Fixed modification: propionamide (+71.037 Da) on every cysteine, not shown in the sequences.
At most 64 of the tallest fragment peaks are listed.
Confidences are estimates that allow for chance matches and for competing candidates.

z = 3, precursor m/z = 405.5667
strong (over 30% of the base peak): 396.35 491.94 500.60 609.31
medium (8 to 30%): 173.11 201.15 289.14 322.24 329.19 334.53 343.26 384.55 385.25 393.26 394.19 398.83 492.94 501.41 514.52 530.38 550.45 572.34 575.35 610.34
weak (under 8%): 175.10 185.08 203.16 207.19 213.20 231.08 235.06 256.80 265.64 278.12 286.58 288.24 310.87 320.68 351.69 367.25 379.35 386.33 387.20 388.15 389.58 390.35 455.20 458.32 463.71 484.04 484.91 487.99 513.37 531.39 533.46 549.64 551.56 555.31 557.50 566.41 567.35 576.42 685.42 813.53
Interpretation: TKDINLQINR, 0.99
Modified residues: none | Elemental formula: C51H91N17O17 | Calculated monoisotopic mass: 1213.6779 Da | Error: +0.3 ppm | Matched intensity: 19% | Precursor neutral mass: 1213.678 Da | Residues whose order the peaks leave open: K2-D3
Peak assignments: 173.11: b3^2; 175.10: y1; 289.14: y2; 322.24: y5^2; 343.26: b6^2; 379.35: y6^2; 385.25: y3-17; 386.33: y3-17+i; 458.32: b4; 530.38: y4; 531.39: y4+i; 557.50: y9^2; 572.34: b5; 685.42: b6; 813.53: b7

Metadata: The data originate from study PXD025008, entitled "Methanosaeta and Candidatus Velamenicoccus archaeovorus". Recorded for this sample: run type: fraction series; organism: Methanosaeta and Candidatus Velamenicoccus archaeovorus (enrichment culture); material: cells; medium: methanogenic medium with limonene as carbon source; extract: 10 000 S pellet (10kS cells); fraction: gel slice 02. For digestion, trypsin was used. Which instrument and fragmentation? LTQ Orbitrap Velos and CID. Fragment masses are of low resolution, good to about 0.5 m/z.